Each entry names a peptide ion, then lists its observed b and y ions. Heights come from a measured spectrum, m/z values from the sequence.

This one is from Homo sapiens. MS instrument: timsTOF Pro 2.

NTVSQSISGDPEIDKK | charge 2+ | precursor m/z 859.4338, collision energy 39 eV
315.166: 95 <b3>;
390.235: 77 <y3>;
402.198: 100 <b4>;
503.319: 73 <y4>;
530.257: 50 <b5>;
617.289: 78 <b6>;
729.414: 41 <y6>;
730.373: 61 <b7>;
817.405: 32 <b8>;
844.441: 55 <y7>;
901.463: 23 <y8>;
988.495: 45 <y9>;
989.453: 35 <b10>;
1101.579: 10 <y10>;
1188.611: 55 <y11>;
1316.669: 49 <y12>;
1328.633: 51 <b13>;
1403.701: 52 <y13>

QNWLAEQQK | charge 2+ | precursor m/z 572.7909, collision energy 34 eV
403.230: 84 <y3>;
603.310: 71 <y5>;
613.309: 73 <b5>;
716.394: 25 <y6>;
870.410: 62 <b7>;
902.473: 100 <y7>

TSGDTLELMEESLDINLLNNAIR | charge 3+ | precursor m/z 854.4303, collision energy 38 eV
462.183: 52 <b5>;
473.283: 21 <y4>;
520.814: 83 <y9^2>;
575.267: 73 <b6>;
587.326: 60 <y5>;
700.410: 13 <y6>;
704.310: 36 <b7>;
813.494: 84 <y7>;
817.394: 93 <b8>;
927.537: 100 <y8>;
929.491: 28 <y16^2>;
948.434: 55 <b9>;
1040.621: 70 <y9>;
1077.477: 36 <b10>;
1155.648: 32 <y10>;
1293.552: 52 <b12>;
1355.764: 41 <y12>;
1521.662: 18 <b14>

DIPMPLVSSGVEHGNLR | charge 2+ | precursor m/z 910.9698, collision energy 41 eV
229.118: 96 <b2>;
326.171: 57 <b3>;
457.212: 34 <b4>;
459.267: 40 <y4>;
596.326: 48 <y5>;
766.417: 28 <b7>;
824.437: 28 <y7>;
853.449: 43 <b8>;
881.459: 100 <y8>;
968.491: 32 <y9>;
997.502: 48 <b10>;
1055.523: 31 <y10>;
1154.591: 50 <y11>;
1267.675: 30 <y12>;
1364.728: 7 <y13>

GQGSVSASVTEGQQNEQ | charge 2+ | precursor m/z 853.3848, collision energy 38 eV
276.119: 70 <y2>;
390.162: 42 <y3>;
429.209: 73 <b5>;
516.241: 62 <b6>;
518.221: 43 <y4>;
587.278: 100 <b7>;
646.279: 42 <y5>;
674.310: 41 <b8>;
703.301: 58 <y6>;
773.379: 83 <b9>;
832.343: 27 <y7>;
874.427: 35 <b10>;
933.391: 38 <y8>;
1003.469: 52 <b11>;
1119.491: 19 <y10>;
1188.549: 27 <b13>;
1190.528: 7 <y11>;
1277.560: 69 <y12>;
1316.608: 37 <b14>;
1559.693: 47 <b16>

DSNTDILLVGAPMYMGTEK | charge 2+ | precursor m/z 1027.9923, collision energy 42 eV
276.155: 74 <y2>;
377.203: 51 <y3>;
434.225: 51 <y4>;
533.184: 40 <b5>;
646.268: 28 <b6>;
759.352: 62 <b7>;
859.369: 36 <y7>;
872.436: 52 <b8>;
956.422: 45 <y8>;
971.504: 44 <b9>;
1027.459: 90 <y9>;
1028.526: 45 <b10>;
1084.480: 100 <y10>;
1099.563: 36 <b11>;
1183.549: 10 <y11>;
1296.633: 39 <y12>;
1522.801: 36 <y14>

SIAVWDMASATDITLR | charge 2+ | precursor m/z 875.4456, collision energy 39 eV
272.160: 100 <b3>;
371.229: 39 <b4>;
389.251: 67 <y3>;
502.335: 54 <y4>;
557.308: 46 <b5>;
617.362: 48 <y5>;
672.335: 100 <b6>;
718.409: 80 <y6>;
789.446: 100 <y7>;
876.479: 55 <y8>;
947.516: 13 <y9>;
1078.556: 41 <y10>;
1193.583: 65 <y11>;
1361.641: 35 <b13>;
1379.662: 45 <y12>